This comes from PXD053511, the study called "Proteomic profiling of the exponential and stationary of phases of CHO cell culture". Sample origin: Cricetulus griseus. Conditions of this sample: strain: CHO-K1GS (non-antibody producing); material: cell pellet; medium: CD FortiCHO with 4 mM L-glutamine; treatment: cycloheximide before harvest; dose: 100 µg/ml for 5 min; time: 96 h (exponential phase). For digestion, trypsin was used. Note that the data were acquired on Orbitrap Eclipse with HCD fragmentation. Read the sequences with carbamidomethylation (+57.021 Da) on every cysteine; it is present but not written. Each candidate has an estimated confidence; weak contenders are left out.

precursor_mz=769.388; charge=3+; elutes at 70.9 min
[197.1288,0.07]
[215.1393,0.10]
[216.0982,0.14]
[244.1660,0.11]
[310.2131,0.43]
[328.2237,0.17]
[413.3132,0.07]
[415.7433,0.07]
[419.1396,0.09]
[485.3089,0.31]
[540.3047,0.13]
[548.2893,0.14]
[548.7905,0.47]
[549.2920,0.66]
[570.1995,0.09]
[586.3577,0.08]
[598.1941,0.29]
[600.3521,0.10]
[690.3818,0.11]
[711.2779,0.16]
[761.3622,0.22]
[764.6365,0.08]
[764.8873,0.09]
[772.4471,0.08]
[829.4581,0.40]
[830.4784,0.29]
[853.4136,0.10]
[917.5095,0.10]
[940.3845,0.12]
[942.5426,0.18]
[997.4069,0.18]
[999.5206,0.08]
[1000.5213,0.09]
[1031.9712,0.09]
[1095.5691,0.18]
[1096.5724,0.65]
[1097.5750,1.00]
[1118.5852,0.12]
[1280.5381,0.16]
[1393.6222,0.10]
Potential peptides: {"TNSQFLSGPQQSNSPFTPLQK": "90%"}
Chemical formula: C101H156N28O34
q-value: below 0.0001
Stretches of unproven order: T1-N2, S3-S7, G8-Q11, S12-N13, P15-F16, P18-K21
Peak annotations:
b(2) 216.0982
y(7)++ 415.7433
y(4) 485.3089
y(5) 586.3577
y(14)++ 764.8873
y(7) 830.4784
y(8) 917.5095
y(10) 1118.5852